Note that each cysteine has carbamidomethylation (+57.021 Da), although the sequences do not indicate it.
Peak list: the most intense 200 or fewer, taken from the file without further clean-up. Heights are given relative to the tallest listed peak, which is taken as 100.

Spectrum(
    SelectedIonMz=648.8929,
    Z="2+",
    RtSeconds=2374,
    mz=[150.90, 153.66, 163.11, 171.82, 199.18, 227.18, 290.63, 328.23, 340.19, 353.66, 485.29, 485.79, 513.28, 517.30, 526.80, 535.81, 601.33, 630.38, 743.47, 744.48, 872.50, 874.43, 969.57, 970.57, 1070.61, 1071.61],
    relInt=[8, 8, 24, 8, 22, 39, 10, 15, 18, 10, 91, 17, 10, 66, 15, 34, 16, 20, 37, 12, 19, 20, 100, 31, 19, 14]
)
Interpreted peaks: 517.30 y5 | 630.38 y6 | 743.47 y7 | 872.50 y8 | 969.57 y9 | 485.29 y9(2+) | 1070.61 y10 | 535.81 y10(2+) | 227.18 b2 | 328.23 b3 | 526.80 y10-18(2+) | 199.18 a2 | 340.19 internal PQ[+0.9840]L | 485.79 y9(2+)+i | 970.57 y9+i | 1071.61 y10+i
Possible peptides:
1. LLTPQ[+0.9840]LLPSVSK	98%
Mods: deamidation on Q5
Elemental formula: C60H105N13O18
Bond coverage: 6 of 11
Species: Ferrimicrobium acidiphilum
Neutral mass: 1295.771 Da
Order not fixed by the main ion series: P8-K12

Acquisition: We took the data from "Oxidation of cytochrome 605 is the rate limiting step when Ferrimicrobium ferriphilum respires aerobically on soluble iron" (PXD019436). The origin of the sample is Ferrimicrobium acidiphilum DSM 19497. Conditions of this sample: strain: DSM 19497; material: cells. Digestion: trypsin. Setup: Orbitrap Fusion, HCD.